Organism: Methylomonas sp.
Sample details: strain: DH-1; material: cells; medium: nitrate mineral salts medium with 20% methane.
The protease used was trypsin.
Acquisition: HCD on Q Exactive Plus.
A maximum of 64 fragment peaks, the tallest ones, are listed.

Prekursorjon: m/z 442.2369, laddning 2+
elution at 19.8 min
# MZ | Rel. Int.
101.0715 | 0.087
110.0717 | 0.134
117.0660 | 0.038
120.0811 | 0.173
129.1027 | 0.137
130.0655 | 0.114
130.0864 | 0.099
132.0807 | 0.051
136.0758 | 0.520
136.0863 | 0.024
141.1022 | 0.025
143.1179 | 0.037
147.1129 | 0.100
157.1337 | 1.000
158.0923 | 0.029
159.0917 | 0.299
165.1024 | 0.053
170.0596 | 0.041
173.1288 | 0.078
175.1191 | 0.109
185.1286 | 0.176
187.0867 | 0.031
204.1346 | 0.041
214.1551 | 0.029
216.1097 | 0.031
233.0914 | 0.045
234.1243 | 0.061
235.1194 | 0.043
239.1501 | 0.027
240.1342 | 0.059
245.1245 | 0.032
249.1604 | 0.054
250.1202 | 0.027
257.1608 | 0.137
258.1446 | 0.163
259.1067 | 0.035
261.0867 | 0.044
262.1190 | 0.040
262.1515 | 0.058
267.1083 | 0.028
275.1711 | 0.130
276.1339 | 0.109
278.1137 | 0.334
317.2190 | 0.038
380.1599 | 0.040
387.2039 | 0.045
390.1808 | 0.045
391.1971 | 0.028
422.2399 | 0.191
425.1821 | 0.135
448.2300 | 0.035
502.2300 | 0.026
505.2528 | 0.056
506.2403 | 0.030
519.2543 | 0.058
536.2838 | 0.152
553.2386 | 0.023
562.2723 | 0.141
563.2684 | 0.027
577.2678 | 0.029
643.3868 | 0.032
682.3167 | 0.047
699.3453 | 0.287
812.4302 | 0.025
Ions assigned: 147.1129 is y1 +K, 275.1711 is y2 +Q, 422.2399 is y3 +F, 536.2838 is y4 +N, 699.3453 is y5 +Y, 812.4302 is y6 +L, 185.1286 is b2 +AL, 129.1027 is y1-H2O, 130.0864 is y1-NH3, 257.1608 is y2-H2O, 258.1446 is y2-NH3, 519.2543 is y4-NH3, 682.3167 is y5-NH3, 157.1337 is a2, 234.1243 is NF-CO internal, 250.1202 is YN-CO internal, 262.1190 is NF internal, 276.1339 is FQ internal, 278.1137 is YN internal, 391.1971 is LYN internal, 425.1821 is YNF internal, 553.2386 is YNFQ internal, 101.0715 is imm. Q, 120.0811 is imm. F, 136.0758 is imm. Y
Peptide call: ALYNFQK
Conf.: 99%
Calculated monoisotopic mass: 882.4600 Da | Mass error: -0.8 ppm | Matched intensity: 67% | Residues whose order the peaks leave open: none